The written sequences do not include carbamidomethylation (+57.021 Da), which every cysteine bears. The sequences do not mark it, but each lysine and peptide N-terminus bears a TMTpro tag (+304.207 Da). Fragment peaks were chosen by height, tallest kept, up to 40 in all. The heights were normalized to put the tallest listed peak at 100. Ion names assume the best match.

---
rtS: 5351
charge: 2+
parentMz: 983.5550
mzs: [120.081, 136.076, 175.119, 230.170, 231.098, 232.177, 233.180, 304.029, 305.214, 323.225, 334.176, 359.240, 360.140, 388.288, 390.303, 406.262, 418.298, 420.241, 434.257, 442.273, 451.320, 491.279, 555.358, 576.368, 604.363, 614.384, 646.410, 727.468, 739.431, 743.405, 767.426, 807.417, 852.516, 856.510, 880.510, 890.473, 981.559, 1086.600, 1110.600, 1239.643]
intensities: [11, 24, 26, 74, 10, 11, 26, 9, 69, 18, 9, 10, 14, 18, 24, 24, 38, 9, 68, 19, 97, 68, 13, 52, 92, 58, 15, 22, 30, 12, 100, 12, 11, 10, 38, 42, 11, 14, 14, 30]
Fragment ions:
451.320,y1 +K
614.384,y2 +Y
727.468,y3 +I
856.510,y4 +E
1086.600,y6 +TE
434.257,b1 +E
491.279,b2 +G
604.363,b3 +L
767.426,b4 +Y
880.510,b5 +I
981.559,b6 +T
1110.600,b7 +E
1239.643,b8 +E
406.262,a1
576.368,a3
739.431,a4
852.516,a5
231.098,internal-TE
334.176,internal-GLY
360.140,internal-TEE
136.076,imm. Y
305.214,intact tag
Matches:
- EGLYITEEIYK (prob. 99%)
Modifications: only the fixed ones | Molecular formula: C79[13C]14H146N14[15N]4O27 | Error: -0.1 ppm | Matched intensity: 69% | Bonds covered: 10 of 10 | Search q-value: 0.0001 | Measured neutral mass: 1965.095 Da | Stretches of unproven order: none
Likely interfering peptide: ILDQGEDFPASELAR [z=2] - y1 175.119, y3 359.240, b3 646.410, y7 743.405, y8 890.473

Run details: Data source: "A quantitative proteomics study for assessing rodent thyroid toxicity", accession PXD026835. Species: Rattus norvegicus. Protease used: trypsin. Which instrument and fragmentation? Q Exactive HF and HCD.